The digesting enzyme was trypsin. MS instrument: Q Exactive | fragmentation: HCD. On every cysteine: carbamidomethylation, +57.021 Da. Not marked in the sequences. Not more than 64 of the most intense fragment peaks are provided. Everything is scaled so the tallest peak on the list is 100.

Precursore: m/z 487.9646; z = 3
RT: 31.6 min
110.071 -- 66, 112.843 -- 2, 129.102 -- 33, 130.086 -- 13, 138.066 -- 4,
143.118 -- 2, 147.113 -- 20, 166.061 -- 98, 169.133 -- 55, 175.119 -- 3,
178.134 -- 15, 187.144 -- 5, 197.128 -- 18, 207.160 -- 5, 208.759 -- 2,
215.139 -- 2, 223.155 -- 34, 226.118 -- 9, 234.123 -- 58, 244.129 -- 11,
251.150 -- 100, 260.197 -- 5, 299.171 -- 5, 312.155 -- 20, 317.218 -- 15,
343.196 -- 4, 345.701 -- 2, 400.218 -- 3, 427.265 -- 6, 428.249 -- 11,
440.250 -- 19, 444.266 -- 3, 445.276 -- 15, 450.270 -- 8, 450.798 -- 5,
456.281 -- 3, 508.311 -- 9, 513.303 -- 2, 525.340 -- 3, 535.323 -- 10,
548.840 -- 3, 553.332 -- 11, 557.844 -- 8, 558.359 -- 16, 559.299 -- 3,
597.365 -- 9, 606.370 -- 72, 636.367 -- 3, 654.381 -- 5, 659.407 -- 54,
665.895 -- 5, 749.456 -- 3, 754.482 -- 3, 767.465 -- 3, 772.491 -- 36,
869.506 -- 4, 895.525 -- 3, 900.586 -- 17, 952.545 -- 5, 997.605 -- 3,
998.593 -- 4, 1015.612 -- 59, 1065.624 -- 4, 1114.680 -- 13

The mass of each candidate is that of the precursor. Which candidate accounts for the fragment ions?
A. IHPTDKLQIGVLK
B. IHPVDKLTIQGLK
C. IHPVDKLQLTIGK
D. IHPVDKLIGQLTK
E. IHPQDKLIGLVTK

IHPVDKLTIQGLK, labeled B.

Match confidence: 99%
Marked peaks:
147.11 y1
260.20 y2
317.22 y3
445.28 y4
558.36 y5
659.41 y6
772.49 y7
900.59 y8
450.80 y8^2
1015.61 y9
508.31 y9^2
1114.68 y10
557.84 y10^2
606.37 y11^2
450.27 y12^3
251.15 b2
345.70 b6^2
129.10 y1-H2O
130.09 y1-NH3
427.27 y4-H2O
428.25 y4-NH3
754.48 y7-H2O
997.61 y9-H2O
998.59 y9-NH3
548.84 y10-H2O^2
597.37 y11-H2O^2
665.90 y12-H2O^2
223.16 a2
169.13 internal-PV-CO
187.14 internal-LT-CO
197.13 internal-PV
215.14 internal-LT
244.13 internal-DK
299.17 internal-IQG
312.16 internal-PVD
343.20 internal-VDK
400.22 internal-TIQG
440.25 internal-PVDK
456.28 internal-VDKL
553.33 internal-PVDKL
654.38 internal-PVDKLT
110.07 H immonium